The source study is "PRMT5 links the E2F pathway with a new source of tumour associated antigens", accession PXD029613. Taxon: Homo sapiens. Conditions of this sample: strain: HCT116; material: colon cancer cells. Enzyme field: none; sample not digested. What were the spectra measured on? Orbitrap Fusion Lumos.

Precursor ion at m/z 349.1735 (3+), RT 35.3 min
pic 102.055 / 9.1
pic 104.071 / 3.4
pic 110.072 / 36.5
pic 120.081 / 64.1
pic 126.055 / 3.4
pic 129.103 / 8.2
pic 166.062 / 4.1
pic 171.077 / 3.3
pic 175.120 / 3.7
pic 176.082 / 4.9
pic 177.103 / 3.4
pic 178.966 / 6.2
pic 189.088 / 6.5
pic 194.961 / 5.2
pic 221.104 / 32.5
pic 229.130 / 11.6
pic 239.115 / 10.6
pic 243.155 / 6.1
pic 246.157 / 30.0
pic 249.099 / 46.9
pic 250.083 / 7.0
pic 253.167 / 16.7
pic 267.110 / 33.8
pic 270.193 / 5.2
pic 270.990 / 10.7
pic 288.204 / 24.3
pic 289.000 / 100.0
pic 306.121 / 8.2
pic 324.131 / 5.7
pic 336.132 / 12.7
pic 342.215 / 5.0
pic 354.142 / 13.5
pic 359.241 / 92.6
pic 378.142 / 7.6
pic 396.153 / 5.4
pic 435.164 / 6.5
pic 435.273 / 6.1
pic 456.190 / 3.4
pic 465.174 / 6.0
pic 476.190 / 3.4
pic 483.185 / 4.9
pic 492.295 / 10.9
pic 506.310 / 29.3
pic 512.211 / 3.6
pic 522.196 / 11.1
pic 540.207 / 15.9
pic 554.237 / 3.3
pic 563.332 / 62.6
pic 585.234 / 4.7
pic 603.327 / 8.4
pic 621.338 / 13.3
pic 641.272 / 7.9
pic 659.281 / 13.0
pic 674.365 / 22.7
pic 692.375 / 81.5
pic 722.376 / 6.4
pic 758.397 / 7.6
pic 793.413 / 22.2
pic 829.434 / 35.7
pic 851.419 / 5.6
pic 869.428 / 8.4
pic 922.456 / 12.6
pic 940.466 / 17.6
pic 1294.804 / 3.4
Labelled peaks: y2 246.157, y3 359.241, y4 506.310, y5 563.332, y6 692.375, y7 829.434, b3 354.142, b4 483.185, b5 540.207, y2-17 229.130, y3-17 342.215, y6-18 674.365, y8-18 940.466, b3-18 336.132, b4-18 465.174, b5-18 522.196, a2 189.088, a5 512.211, EH-28 internal 239.115, EH-18 internal 249.099, EH internal 267.110, LR internal 270.193, HEG-18 internal 306.121, HEG internal 324.131, EHE-18 internal 378.142, EHE internal 396.153, Imm-E 102.055, Imm-H 110.072, Imm-F 120.081
Interpretation: SEHEGFLRA [secure, 99%]
Formula: C45H68N14O15
Theoretical neutral mass: 1044.4989 Da
Matched intensity: 64%
From protein: Amyloid beta precursor like protein 1 (APLP1, P51693)
Location: 305-313
Species: Homo sapiens
Precursor neutral mass: 1044.499 Da